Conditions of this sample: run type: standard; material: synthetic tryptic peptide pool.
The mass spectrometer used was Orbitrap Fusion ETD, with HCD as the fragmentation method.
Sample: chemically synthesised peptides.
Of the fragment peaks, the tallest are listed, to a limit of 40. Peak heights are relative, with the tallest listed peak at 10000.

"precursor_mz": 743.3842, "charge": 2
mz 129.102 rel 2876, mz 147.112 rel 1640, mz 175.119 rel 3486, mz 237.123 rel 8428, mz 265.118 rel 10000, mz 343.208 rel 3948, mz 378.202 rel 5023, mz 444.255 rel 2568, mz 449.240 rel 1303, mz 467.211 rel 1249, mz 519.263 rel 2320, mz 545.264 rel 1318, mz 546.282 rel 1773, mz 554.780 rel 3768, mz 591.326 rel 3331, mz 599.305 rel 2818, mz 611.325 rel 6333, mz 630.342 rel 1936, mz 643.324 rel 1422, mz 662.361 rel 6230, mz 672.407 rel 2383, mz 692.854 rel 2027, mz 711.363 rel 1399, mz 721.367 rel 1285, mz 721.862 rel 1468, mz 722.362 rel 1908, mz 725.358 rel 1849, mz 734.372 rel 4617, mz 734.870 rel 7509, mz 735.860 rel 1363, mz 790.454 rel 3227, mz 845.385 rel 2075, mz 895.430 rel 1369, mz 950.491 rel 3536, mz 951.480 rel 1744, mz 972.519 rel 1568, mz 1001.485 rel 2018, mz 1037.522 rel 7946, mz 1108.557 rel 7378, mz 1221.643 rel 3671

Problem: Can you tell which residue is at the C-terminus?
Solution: R, that is, arginine.

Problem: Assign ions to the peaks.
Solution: 175.119: y1 | 343.208: y3 | 444.255: y4 | 591.326: y5 | 662.361: y6 | 790.454: y7 | 950.491: y8 | 1037.522: y9 | 519.263: y9^2 | 1108.557: y10 | 554.780: y10^2 | 1221.643: y11 | 611.325: y11^2 | 692.854: y12^2 | 265.118: b2 | 378.202: b3 | 449.240: b4 | 895.430: b8 | 237.123: a2 | 734.372: prec-H2O^2 | 734.870: prec-NH3^2 | 951.480: y8 13C

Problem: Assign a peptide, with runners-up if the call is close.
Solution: TYLASC[Carbamidomethyl]KAFTPAR
Estimated confidence: 0.99

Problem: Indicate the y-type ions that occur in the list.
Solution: y1, y3, y4, y5, y6, y7, y8, y9, y10, y11 and y12.

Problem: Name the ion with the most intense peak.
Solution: What appears at m/z 265.118 is b2, namely the first 2 residues (TY), charge 1+.

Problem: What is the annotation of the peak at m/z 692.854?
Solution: The ion observed at m/z 692.854 is y12^2. It represents the last 12 residues (YLASCKAFTPAR), charge 2+.

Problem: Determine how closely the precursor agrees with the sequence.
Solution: From the calculated m/z, 743.3796, an error of +6.2 ppm follows.